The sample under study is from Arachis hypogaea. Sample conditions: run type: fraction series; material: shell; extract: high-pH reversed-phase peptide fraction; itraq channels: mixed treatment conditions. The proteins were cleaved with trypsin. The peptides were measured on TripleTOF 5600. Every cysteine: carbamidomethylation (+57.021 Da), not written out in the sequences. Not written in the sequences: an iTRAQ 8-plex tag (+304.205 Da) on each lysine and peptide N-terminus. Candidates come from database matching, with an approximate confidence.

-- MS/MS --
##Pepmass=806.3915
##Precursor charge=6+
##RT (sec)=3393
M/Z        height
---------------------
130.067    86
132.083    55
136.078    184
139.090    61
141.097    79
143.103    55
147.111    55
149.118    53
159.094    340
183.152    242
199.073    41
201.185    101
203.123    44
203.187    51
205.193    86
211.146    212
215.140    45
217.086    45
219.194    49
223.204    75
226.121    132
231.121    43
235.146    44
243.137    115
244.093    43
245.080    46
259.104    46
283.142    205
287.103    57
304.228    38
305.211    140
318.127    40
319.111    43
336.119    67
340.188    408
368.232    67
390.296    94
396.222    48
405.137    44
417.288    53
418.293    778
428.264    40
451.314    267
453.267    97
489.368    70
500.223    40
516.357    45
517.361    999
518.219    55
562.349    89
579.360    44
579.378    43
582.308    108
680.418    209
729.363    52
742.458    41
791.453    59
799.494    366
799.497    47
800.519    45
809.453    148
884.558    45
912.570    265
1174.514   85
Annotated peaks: 451.314: y1 +K; 579.378: y2 +Q; 680.418: y3 +T; 809.453: y4 +E; 418.293: b1 +I; 517.361: b2 +V; 742.458: b4 +PQ; 799.497: b5 +G; 912.570: b6 +I; 562.349: y2-17; 791.453: y4-18; 396.222: y4-18(2+); 453.267: y5-17(2+); 390.296: a1; 489.368: a2; 318.127: int. WM; 582.308: int. PLEIE; 136.078: imm(Y); 159.094: imm(W); 305.211: cleaved tag
Ranked matches:
1. IVPQGIPLEIEFSDENPLECASSSEWMVYGDNIETQK (toss-up, 60%)
2. none of these (toss-up, 40%)